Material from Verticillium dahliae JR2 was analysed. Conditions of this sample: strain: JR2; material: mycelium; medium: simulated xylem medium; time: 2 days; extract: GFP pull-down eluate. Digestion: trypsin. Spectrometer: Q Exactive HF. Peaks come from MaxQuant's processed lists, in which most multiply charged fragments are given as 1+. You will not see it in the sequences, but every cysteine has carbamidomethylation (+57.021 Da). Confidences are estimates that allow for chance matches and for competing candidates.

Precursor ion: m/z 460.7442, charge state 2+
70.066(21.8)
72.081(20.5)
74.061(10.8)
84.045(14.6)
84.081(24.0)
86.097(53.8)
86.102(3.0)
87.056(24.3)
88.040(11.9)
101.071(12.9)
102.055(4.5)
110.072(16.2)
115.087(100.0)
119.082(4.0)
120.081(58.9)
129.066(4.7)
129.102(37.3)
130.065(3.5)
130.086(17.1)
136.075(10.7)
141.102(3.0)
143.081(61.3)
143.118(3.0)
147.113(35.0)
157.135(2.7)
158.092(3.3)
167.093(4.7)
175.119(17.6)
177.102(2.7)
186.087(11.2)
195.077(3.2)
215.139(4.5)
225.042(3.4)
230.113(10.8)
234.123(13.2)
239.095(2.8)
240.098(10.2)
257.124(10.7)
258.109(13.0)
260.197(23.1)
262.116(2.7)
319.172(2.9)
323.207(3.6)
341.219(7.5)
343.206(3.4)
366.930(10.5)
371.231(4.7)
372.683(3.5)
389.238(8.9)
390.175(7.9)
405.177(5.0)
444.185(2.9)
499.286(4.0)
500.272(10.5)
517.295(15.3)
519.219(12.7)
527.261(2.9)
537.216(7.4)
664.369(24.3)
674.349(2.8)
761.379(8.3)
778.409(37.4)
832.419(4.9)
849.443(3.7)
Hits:
1) AANFQEIK (very strong)
Mods: none | Chemical formula: C41H65N11O13 | Theoretical neutral mass: 919.4763 Da | Precursor error: -2.7 ppm | Matched intensity: 77% | Bond coverage: 7 of 7 | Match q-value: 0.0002
Fragment annotation:
70.066(21.8) ?
72.081(20.5) ?
74.061(10.8) ?
84.045(14.6) imm. E-H2O
84.081(24.0) imm. K-NH3
86.097(53.8) imm. L/I
86.102(3.0) ?
87.056(24.3) imm. N
88.040(11.9) ?
101.071(12.9) imm. Q
102.055(4.5) imm. E
110.072(16.2) ?
115.087(100.0) a2
119.082(4.0) ?
120.081(58.9) imm. F
129.066(4.7) ?
129.102(37.3) y1-H2O
130.065(3.5) ?
130.086(17.1) y1-NH3
136.075(10.7) ?
141.102(3.0) ?
143.081(61.3) b2
143.118(3.0) ?
147.113(35.0) y1
157.135(2.7) ?
158.092(3.3) AN-CO internal
167.093(4.7) ?
175.119(17.6) ?
177.102(2.7) ?
186.087(11.2) AN internal
195.077(3.2) ?
215.139(4.5) ?
225.042(3.4) ?
230.113(10.8) QE-CO internal
234.123(13.2) NF-CO internal
239.095(2.8) ?
240.098(10.2) b3-NH3
257.124(10.7) b3
258.109(13.0) QE internal
260.197(23.1) y2
262.116(2.7) NF internal
319.172(2.9) ?
323.207(3.6) ?
341.219(7.5) ?
343.206(3.4) ?
366.930(10.5) ?
371.231(4.7) y3-H2O
372.683(3.5) ?
389.238(8.9) y3
390.175(7.9) NFQ internal
405.177(5.0) FQE internal
444.185(2.9) ?
499.286(4.0) y4-H2O
500.272(10.5) y4-NH3
517.295(15.3) y4
519.219(12.7) NFQE internal
527.261(2.9) ?
537.216(7.4) ?
664.369(24.3) y5
674.349(2.8) ?
761.379(8.3) y6-NH3
778.409(37.4) y6
832.419(4.9) y7-NH3
849.443(3.7) y7